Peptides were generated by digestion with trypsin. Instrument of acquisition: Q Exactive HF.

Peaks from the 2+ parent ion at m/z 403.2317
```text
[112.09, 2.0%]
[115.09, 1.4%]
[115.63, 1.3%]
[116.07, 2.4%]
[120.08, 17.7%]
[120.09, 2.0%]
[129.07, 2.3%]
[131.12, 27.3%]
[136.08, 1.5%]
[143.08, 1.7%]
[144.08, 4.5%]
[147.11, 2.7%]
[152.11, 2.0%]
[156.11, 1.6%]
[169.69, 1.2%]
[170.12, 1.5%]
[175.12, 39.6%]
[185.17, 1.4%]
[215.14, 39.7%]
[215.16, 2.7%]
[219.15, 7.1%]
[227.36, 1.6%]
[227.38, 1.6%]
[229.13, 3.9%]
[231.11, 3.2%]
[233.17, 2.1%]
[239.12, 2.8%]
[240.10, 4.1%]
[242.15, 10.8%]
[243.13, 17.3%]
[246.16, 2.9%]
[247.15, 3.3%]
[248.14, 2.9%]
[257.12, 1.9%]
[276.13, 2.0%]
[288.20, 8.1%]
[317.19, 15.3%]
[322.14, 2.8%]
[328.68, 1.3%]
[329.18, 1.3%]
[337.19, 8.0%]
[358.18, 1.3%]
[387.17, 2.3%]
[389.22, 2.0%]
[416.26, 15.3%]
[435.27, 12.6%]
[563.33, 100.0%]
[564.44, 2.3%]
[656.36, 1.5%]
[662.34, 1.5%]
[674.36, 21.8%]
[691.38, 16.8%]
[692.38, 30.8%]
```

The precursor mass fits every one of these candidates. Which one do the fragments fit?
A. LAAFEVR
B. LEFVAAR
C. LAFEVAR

Choice B (LEFVAAR).

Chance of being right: 99%
Identified fragments:
mz,ion
563.33,y5
215.14,a2
175.12,y1
692.38,y6
674.36,y6-H2O
120.08,imm. F
243.13,b2
416.26,y4
317.19,y3
242.15,int(VAA)
219.15,int(FV-CO)
229.13,y2-NH3
247.15,int(FV)
246.16,y2
389.22,int(FVAA)
112.09,imm. R-NH3
143.08,int(AA)
115.09,int(AA-CO)